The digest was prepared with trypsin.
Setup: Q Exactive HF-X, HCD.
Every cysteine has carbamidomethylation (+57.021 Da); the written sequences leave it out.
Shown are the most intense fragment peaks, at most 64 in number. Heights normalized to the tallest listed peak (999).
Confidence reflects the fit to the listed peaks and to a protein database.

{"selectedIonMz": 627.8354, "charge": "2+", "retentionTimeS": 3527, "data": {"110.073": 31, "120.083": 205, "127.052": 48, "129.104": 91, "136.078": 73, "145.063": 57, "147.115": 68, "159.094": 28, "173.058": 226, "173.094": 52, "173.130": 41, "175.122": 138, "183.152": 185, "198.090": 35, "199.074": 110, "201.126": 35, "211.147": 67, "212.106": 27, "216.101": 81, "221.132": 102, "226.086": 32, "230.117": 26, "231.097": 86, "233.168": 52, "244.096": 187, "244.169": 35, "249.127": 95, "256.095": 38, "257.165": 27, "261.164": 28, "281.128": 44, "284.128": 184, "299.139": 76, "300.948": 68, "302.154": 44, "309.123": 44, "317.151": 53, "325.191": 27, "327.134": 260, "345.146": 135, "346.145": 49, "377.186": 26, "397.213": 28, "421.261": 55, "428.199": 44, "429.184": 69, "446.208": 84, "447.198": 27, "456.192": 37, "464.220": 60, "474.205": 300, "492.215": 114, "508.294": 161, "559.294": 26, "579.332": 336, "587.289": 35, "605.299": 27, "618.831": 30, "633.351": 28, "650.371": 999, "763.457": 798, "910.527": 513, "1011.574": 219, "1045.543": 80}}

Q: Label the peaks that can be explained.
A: Imm-F 120.083 | a2+ 145.063 | b2+ 173.058 | int. AT 173.094 | y1+ 175.122 | int. GAT-H2O 212.106 | a3+ 216.101 | int. TF-CO 221.132 | b3-H2O+ 226.086 | int. GAT 230.117 | int. FI-CO 233.168 | b3+ 244.096 | int. TF 249.127 | y2-NH3+ 257.165 | int. FI 261.164 | a4+ 317.151 | b4-H2O+ 327.134 | b4+ 345.146 | int. GATF 377.186 | y3+ 421.261 | a5+ 464.220 | b5-H2O+ 474.205 | b5+ 492.215 | y4+ 508.294 | y5+ 579.332 | b6-H2O+ 587.289 | b6+ 605.299 | prec-H2O++ 618.831 | y6+ 650.371 | y7+ 763.457 | y8+ 910.527 | y9+ 1011.574

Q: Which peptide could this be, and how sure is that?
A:
* N(+0.98)GATFIAASFVR (99%)

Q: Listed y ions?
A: y1, y3, y4, y5, y6, y7, y8 and y9.

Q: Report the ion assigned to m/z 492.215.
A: You are looking at b5+ at m/z 492.215, which corresponds to the first 5 residues (NGATF), charge 1+.

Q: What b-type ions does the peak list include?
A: b2, b3, b4, b5 and b6.